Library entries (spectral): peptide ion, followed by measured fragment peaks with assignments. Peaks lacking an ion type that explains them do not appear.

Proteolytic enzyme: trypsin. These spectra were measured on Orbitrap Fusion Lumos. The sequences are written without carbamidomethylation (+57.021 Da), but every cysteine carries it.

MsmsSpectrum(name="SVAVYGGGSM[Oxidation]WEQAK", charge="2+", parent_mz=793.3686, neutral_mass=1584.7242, mz_array=[129.1019, 130.0862, 136.0755, 143.1176, 147.1127, 159.1125, 171.1125, 187.1073, 218.1494, 221.0922, 240.1334, 258.1442, 328.1969, 329.1811, 329.2189, 339.2009, 346.2094, 357.2124, 457.2407, 475.2493, 520.2770, 615.2664, 661.3296, 808.3591, 831.4033, 945.4363, 952.4119, 1002.4615, 1009.4375, 1066.4580, 1165.5233, 1229.5211], intensity_array=[4, 2, 19, 13, 6, 29, 5, 53, 5, 2, 4, 100, 3, 9, 10, 3, 8, 14, 4, 10, 5, 4, 12, 2, 2, 11, 6, 36, 10, 41, 42, 31], ion=["y1-H2O", "y1-NH3", "imm(Y)", "int VA-CO", "y1", "a2", "int VA", "b2", "y2", "int YG", "b3-H2O", "b3", "y3-H2O", "y3-NH3", "a4", "b4-H2O", "y3", "b4", "y4-H2O", "y4", "b5", "y11^2+", "y5", "y6", "y7-CH4SO", "y9-CH4SO", "y8", "y10-CH4SO", "y9", "y10", "y11-CH4SO", "y11"])
Conf.: firm

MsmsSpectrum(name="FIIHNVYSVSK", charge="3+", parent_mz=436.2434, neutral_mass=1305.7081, mz_array=[110.0710, 120.0805, 129.1020, 130.0861, 136.0752, 147.1129, 159.1118, 186.1225, 187.1072, 214.1178, 216.1348, 223.1541, 233.1644, 234.1438, 251.1492, 252.1084, 261.1577, 313.1800, 333.2126, 351.1736, 364.2326, 365.1929, 377.1839, 420.2438, 458.2290, 458.7309, 478.2752, 511.3020, 514.2370, 580.3196, 583.3112, 625.3459, 682.3679, 724.4036, 779.3874, 796.4185, 933.4762, 1046.5586], intensity_array=[25, 100, 15, 8, 17, 12, 3, 3, 3, 10, 10, 5, 39, 34, 24, 10, 5, 2, 5, 6, 3, 11, 3, 18, 4, 4, 3, 3, 2, 2, 18, 9, 8, 3, 3, 31, 58, 6], ion=["imm(H)", "imm(F)", "y1-H2O", "y1-NH3", "imm(Y)", "y1", "int SV-CO", "int NV-CO", "int SV", "int NV", "y2-H2O", "int IH-CO", "a2", "y2", "int IH", "int HN", "b2", "b5^2+", "y3", "int HNV", "int IIH", "int IHN", "int NVY", "y4", "y8-H2O^2+", "y8-NH3^2+", "int IIHN", "b4", "int HNVY", "y10^2+", "y5", "b5", "y6", "b6", "y7-NH3", "y7", "y8", "y9"])
Conf.: firm

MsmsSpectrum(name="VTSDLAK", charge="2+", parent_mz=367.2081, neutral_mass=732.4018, mz_array=[129.1021, 130.0856, 147.1124, 173.1280, 183.1121, 201.1224, 218.1498, 286.1030, 304.1138, 316.1511, 331.2341, 417.1986, 446.2605, 533.2896, 616.3287, 634.3400], intensity_array=[72, 34, 64, 79, 16, 29, 94, 42, 87, 54, 69, 38, 25, 84, 15, 100], ion=["y1-H2O", "y1-NH3", "y1", "a2", "b2-H2O", "b2", "y2", "int TSD-H2O", "int TSD", "int SDL", "y3", "int TSDL", "y4", "y5", "y6-H2O", "y6"])
Conf.: firm